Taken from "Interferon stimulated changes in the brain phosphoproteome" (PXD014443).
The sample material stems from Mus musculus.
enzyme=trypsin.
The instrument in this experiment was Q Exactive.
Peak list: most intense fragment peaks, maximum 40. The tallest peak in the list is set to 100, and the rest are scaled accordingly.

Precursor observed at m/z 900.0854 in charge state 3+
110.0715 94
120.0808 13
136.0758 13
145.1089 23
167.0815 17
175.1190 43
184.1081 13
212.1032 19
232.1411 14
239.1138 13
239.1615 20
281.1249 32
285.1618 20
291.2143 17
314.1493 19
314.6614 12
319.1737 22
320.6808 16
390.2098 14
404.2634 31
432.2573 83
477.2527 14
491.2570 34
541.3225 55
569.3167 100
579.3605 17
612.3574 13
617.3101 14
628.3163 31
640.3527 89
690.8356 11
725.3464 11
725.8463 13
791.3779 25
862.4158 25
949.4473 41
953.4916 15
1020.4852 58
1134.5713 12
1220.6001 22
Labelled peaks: 175.1190 y1, 390.2098 y3, 491.2570 y4, 628.3163 y5, 314.6614 y5++, 791.3779 y6, 862.4158 y7, 949.4473 y8, 1020.4852 y9, 1220.6001 y11, 232.1411 b1, 319.1737 b2, 432.2573 b3, 569.3167 b4, 285.1618 b4++, 640.3527 b5, 320.6808 b5++, 953.4916 b8-H3PO4, 477.2527 b8-H3PO4++, 690.8356 b12-H3PO4++, 404.2634 a3, 541.3225 a4, 612.3574 a5, 184.1081 internal PN-CO, 212.1032 internal PN, 239.1138 internal HT, 110.0715 immonium H, 120.0808 immonium F, 136.0758 immonium Y, 145.1089 whole tag
Assignment: [iTRAQ4plex]-SSLHAPFS[Phospho]PNSESLASAYHTNTR (0.98)
Mods: an iTRAQ 4-plex tag on the N-terminus and phosphorylation on S8
Molecular formula: C110[13C]3H173N33[15N]O41P
Calculated mass: 2697.2306 Da
Precursor mass error: +1.4 ppm
Cleavages seen: 14 of 22
Protein match: Transcription factor 20 (Tcf20, Q9EPQ8)
Protein positions: 1074-1096
Species: Mus musculus
Measured neutral mass: 2697.234 Da